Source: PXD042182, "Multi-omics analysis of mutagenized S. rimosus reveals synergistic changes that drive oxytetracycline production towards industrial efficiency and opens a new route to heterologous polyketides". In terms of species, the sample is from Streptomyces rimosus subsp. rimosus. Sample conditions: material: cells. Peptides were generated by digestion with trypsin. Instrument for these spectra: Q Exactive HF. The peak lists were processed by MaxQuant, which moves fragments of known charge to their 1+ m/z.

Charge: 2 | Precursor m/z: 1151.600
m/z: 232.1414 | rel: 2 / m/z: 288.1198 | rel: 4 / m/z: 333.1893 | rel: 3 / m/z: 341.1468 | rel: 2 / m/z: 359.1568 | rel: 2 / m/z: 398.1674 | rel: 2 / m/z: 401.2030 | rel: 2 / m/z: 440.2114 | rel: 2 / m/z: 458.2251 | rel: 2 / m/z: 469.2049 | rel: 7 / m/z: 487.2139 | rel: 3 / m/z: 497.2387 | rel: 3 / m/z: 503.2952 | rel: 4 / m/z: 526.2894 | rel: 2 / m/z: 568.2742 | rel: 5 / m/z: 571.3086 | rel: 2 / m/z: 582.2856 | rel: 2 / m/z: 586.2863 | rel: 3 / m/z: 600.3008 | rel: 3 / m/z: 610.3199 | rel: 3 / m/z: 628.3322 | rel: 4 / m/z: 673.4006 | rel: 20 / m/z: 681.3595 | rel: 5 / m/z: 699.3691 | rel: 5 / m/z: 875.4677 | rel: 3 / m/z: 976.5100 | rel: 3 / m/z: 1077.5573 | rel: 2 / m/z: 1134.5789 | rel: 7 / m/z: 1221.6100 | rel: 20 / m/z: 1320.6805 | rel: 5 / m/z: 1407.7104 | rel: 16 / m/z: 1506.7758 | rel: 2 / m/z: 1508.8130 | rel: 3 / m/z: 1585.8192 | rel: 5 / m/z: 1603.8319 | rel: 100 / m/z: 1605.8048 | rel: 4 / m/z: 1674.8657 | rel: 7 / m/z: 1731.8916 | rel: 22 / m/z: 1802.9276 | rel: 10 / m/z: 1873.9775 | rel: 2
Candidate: VLSEAAGAPVSVSGTTSDGLGLTGR - very high
Chemical formula: C96H164N28O37; Calculated monoisotopic mass: 2301.1812 Da; Intensity explained: 86%; Bonds covered: 17 of 24; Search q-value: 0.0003; Organism: Streptomyces rimosus; Neutral mass: 2301.185 Da; Order not fixed by the main ion series: V1-E4, S17-D18, G19-L20, G21-L22, G24-R25
Peak labels: y2 232.1414, y3 333.1893, y5 503.2952, y7 673.4006, y9 875.4677, y10 976.5100, y11 1077.5573, y12 1134.5789, y13 1221.6100, y14 1320.6805, y15 1407.7104, y16 1506.7758, y17 1603.8319, y18 1674.8657, y19 1731.8916, y20 1802.9276, y21 1873.9775, b6 571.3086, b7 628.3322, b8 699.3691, y17-18 1585.8192, b7-18 610.3199, b8-18 681.3595, internal SEA 288.1198, internal SEAA 359.1568, internal LSEA 401.2030